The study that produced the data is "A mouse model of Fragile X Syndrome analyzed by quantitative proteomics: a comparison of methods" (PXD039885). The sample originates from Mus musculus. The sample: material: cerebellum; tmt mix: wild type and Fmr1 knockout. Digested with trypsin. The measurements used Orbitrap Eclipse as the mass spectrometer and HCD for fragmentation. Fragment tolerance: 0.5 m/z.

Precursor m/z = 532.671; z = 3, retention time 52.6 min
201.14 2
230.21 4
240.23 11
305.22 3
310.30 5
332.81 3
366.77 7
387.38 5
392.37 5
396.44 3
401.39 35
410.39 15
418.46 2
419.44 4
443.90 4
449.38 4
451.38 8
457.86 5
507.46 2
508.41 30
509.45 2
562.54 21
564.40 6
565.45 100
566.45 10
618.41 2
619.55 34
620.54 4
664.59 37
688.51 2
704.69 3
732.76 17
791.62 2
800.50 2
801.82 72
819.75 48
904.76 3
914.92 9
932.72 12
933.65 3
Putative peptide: (+304.21)-SGLGLSIVGGK(+304.21) (0.99)
Molecular formula: C59[13C]14H128N14[15N]4O20
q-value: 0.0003
Taxon: Mus musculus
Explained peaks:
201.14 2 n/a
230.21 4 n/a
240.23 11 n/a
305.22 3 n/a
310.30 5 n/a
332.81 3 y4 2+
366.77 7 b5 2+
387.38 5 n/a
392.37 5 b1
396.44 3 n/a
401.39 35 b6-H2O 2+
410.39 15 b6 2+
418.46 2 n/a
419.44 4 n/a
443.90 4 n/a
449.38 4 b2
451.38 8 y1
457.86 5 n/a
507.46 2 b8-H2O 2+
508.41 30 y2
509.45 2 y2 isotope
562.54 21 b3
564.40 6 n/a
565.45 100 y3
566.45 10 y3 isotope
618.41 2 n/a
619.55 34 b4
620.54 4 b4 isotope
664.59 37 y4
688.51 2 n/a
704.69 3 n/a
732.76 17 b5
791.62 2 n/a
800.50 2 n/a
801.82 72 n/a
819.75 48 b6
904.76 3 n/a
914.92 9 n/a
932.72 12 b7
933.65 3 b7 isotope